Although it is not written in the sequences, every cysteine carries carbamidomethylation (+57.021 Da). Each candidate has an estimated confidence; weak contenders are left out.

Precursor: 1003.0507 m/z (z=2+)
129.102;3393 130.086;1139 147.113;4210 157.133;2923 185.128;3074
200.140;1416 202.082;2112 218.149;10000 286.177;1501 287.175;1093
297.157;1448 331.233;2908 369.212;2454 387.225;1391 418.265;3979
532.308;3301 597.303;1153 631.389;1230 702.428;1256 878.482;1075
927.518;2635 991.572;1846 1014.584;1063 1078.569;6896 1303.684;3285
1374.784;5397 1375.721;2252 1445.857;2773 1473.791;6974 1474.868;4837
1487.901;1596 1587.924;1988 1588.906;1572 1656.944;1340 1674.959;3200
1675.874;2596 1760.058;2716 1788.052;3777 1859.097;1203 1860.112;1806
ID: ALTTMGFRLSPQAVNSIAK (prob. 99%)
Modified residues: none
Chemical formula: C88H149N25O26S
Precursor error: +2.1 ppm
Intensity explained: 59%
Bonds covered: 10 of 18
From protein: Sorcin (SRI, P30626)
Residues: 128-146
Organism: Homo sapiens
Precursor neutral mass: 2004.087 Da
Order not shown by the fragments: A1-L2, M5-S10, P11-Q12, A13-V14
Matched peaks:
m/z 129.102: y1-H2O
m/z 130.086: y1-NH3
m/z 147.113: y1
m/z 157.133: a2
m/z 185.128: b2
m/z 200.140: y2-H2O
m/z 202.082: int. NS
m/z 218.149: y2
m/z 286.177: b3
m/z 297.157: int. PQA
m/z 331.233: y3
m/z 369.212: b4-H2O
m/z 387.225: b4
m/z 418.265: y4
m/z 532.308: y5
m/z 927.518: y9
m/z 1078.569: b10
m/z 1303.684: b12
m/z 1473.791: b14

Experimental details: The sample was obtained from Homo sapiens. For digestion, trypsin was used. Fragmentation method: HCD.